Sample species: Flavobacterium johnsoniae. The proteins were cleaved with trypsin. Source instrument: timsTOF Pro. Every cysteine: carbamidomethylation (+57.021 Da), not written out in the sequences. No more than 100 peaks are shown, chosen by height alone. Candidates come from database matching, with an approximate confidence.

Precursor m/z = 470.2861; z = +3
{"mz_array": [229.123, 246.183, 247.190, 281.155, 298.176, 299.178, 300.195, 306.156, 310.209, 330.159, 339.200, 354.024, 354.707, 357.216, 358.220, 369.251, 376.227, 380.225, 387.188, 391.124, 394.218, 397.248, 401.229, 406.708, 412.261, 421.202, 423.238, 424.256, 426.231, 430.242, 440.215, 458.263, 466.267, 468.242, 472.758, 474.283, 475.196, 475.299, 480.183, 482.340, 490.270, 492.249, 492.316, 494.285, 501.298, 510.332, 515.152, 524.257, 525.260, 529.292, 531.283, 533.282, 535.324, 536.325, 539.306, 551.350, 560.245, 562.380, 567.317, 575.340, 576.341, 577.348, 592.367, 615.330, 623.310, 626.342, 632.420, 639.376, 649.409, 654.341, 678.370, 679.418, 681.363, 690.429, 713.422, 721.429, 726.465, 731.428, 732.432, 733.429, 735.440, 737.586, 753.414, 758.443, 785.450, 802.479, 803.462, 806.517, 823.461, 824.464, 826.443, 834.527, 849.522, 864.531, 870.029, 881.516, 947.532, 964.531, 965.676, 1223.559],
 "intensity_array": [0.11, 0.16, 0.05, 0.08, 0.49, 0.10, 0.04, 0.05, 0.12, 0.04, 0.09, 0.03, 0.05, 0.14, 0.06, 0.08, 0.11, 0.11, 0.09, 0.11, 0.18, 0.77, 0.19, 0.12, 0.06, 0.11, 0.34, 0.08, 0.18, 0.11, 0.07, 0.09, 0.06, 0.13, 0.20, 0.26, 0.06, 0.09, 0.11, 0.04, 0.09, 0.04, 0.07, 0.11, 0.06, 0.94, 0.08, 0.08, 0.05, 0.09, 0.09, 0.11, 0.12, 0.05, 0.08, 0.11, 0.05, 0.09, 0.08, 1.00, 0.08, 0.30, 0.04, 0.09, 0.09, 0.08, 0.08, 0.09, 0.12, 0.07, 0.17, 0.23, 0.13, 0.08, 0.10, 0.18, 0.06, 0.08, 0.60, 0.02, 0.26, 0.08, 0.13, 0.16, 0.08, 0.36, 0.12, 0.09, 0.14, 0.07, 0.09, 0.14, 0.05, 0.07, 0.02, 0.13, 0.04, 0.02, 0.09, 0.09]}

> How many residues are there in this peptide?
It has 14 residues.

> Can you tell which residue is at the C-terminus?
K = lysine.

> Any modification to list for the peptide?
Nope.

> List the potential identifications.
SPIVIPAGVTVEVK
Match confidence: 99%

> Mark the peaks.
{"246.183": "y2", "298.176": "b3", "299.178": "b3 isotope", "339.200": "internal-IPAG", "357.216": "y3-H2O", "358.220": "y3-H2O isotope", "369.251": "a4", "397.248": "b4", "474.283": "y4", "492.316": "b5-H2O", "510.332": "b5", "575.340": "y5", "576.341": "y5 isotope", "713.422": "y7-H2O", "731.428": "y7", "735.440": "b8", "785.450": "y8-NH3", "802.479": "y8", "881.516": "y9-H2O"}

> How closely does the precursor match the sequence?
The mass error is +2.0 ppm, as the calculated m/z is 470.2852.

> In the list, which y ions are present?
y2, y4, y5, y7 and y8.